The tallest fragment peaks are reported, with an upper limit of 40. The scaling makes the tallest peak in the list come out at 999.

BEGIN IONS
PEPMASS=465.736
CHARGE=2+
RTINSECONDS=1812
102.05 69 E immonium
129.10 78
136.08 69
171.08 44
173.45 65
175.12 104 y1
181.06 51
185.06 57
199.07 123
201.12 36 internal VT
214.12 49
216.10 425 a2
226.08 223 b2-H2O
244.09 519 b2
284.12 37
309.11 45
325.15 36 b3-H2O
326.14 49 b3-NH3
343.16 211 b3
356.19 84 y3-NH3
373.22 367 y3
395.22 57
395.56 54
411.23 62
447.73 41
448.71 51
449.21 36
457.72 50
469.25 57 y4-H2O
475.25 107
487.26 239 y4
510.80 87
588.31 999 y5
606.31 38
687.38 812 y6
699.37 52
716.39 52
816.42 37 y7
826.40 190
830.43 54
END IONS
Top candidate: NEVTNPTR (prob. 0.99)
Modified residues: none
Theoretical neutral mass: 929.4567 Da
Intensity explained: 73%
Cleavages seen: 6 of 7
Source protein: DUF1667 domain-containing protein (WMQ36_23555, A0ABV1DC34)
Position in protein: 43-50
Species: Enterocloster hominis
Neutral mass: 929.457 Da

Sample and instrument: Sample conditions: material: cell lysate; treatment: vehicle (DMSO); time: 4 h. Digested with trypsin. Spectrometer: Orbitrap Fusion.